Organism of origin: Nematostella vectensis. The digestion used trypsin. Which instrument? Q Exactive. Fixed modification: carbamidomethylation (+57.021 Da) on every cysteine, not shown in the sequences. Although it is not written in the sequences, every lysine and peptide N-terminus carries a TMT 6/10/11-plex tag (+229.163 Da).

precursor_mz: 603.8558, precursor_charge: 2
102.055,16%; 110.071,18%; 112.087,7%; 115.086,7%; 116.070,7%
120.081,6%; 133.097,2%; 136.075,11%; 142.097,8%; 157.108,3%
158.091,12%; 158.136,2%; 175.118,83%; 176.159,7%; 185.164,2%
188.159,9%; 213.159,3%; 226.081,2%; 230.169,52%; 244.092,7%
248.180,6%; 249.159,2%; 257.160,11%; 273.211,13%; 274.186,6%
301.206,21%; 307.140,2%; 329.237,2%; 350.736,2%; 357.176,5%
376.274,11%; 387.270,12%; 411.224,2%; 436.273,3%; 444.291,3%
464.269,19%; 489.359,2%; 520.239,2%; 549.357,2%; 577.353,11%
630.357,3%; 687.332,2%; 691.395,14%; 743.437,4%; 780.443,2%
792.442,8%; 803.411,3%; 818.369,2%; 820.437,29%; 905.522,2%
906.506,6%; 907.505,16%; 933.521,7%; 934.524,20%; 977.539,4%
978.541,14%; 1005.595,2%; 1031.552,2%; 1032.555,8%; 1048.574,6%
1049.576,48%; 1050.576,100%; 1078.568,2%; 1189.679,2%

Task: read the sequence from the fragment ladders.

A neutral mass of 1205.697 Da follows from the precursor at m/z 603.8558 with charge 2+.

y ladder from the C-terminus, baseline water + proton = 19.018:
y1 175.118: +156.100 = R
y2 274.186: +99.068 = V
y3 387.270: +113.084 = L/I
y5 630.357: +243.087 = a gap that fits D + Q, or E + N, or G + W (order open)
y6 743.437: +113.080 = L/I
y7 906.506: +163.069 = Y
Remaining mass between the last y ion and MH+: 300.20 = A with the terminal +229.16

The b series is read from the N-terminus and starts from a proton (1.007):
b1 301.206: +300.199 = A with the terminal +229.16
b2 464.269: +163.063 = Y
b3 577.353: +113.084 = L/I
b4 691.395: +114.042 = N
b5 820.437: +129.042 = E
b6 933.521: +113.084 = L/I
The whole peptide (MH+ - H2O) lies 255.17 above the last b ion, matching a gap that fits R + V (order open)

Peptide: AYINEIVR | calculated mass: 1205.697 Da. The masses do not tell L from I, so that choice is not read from the ladders.

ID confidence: firm
Fragment annotation:
175.118	y1
274.186	y2
387.270	y3
630.357	y5
743.437	y6
906.506	y7
301.206	b1
464.269	b2
577.353	b3
691.395	b4
820.437	b5
933.521	b6
157.108	y1-H2O
158.091	y1-NH3
257.160	y2-NH3
803.411	b5-NH3
273.211	a1
436.273	a2
549.357	a3
792.442	a5
905.522	a6
357.176	internal-INE
520.239	internal-YINE
102.055	imm E
112.087	imm R-NH3
136.075	imm Y
230.169	intact tag